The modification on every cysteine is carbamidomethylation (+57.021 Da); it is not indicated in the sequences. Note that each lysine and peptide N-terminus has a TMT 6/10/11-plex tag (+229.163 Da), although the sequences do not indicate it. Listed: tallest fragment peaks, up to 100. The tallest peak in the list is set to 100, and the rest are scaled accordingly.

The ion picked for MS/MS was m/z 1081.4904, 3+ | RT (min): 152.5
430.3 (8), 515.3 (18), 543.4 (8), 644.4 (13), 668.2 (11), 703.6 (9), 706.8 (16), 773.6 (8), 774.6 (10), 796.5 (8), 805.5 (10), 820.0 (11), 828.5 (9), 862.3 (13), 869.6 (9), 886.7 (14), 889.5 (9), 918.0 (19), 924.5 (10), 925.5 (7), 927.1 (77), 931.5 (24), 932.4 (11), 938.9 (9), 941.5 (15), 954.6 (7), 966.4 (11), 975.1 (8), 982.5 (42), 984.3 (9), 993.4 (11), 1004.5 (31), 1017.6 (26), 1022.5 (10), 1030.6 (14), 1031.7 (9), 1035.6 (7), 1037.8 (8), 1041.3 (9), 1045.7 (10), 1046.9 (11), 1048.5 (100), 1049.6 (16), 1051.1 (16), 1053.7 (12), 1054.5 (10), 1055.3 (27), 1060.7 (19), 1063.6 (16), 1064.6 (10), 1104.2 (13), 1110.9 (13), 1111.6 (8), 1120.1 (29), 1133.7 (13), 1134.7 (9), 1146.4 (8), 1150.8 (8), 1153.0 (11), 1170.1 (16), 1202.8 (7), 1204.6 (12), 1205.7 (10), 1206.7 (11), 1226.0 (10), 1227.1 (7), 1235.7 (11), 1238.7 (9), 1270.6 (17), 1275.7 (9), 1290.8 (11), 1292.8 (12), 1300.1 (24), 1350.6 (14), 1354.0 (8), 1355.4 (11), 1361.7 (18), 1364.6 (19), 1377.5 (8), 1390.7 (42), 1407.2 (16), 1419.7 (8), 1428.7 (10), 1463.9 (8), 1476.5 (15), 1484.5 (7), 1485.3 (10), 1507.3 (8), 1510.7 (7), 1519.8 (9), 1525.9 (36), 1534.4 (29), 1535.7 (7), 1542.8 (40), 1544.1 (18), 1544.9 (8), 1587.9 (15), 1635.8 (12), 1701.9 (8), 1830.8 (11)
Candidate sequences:
1) SLLCGEDEAADENPESQEMLEEQLVR + a sodium ion in place of a proton (+21.982 Da) (site open): probable
Source protein: Exportin-5 (XPO5, Q9HAV4)
Position in protein: 938-963
Protein's organism: Homo sapiens
Peak identities: 515.3 y4, 644.4 y5 +E, 1017.6 y8 +MLE, 1361.7 y11 +SQE, 1587.9 y13 +PE, 1701.9 y14 +N, 927.1 y15²⁺ +E(+21.98), 984.3 y16²⁺ +D, 1120.1 y19²⁺ +EAA, 1270.6 y22²⁺ +GED, 1350.6 y23²⁺ +C, 1407.2 y24²⁺ +L, 1463.9 y25²⁺ +L, 430.3 b2 +SL, 543.4 b3 +L, 889.5 b6 +CGE, 1004.5 b7 +D, 1204.6 b9 +EA, 1275.7 b10 +A, 1390.7 b11 +D, 828.5 b13²⁺ +E(+21.98)N, 941.5 b15²⁺ +PE, 1235.7 b20²⁺, 1300.1 b21²⁺ +E, 1364.6 b22²⁺ +E, 1428.7 b23²⁺ +Q, 1485.3 b24²⁺ +L, 1170.1 b19-H2O²⁺, 1419.7 b23-H2O²⁺, 1525.9 b25-H2O²⁺, 1205.7 b9+i

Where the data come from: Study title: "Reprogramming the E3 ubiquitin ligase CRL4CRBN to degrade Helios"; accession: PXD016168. Derived from Homo sapiens. Experimental condition: run type: fraction series; strain: Jurkat; material: cells; health: T-cell acute lymphoblastic leukemia cell line; time: 4 hours; tmt channels: vehicle (DMSO) x3, ALV1 1 µM, ALV2 1 µM; fraction: 23. Digested with trypsin. Instrument: Orbitrap Fusion Lumos, CID. Fragment tolerance: 0.5 m/z.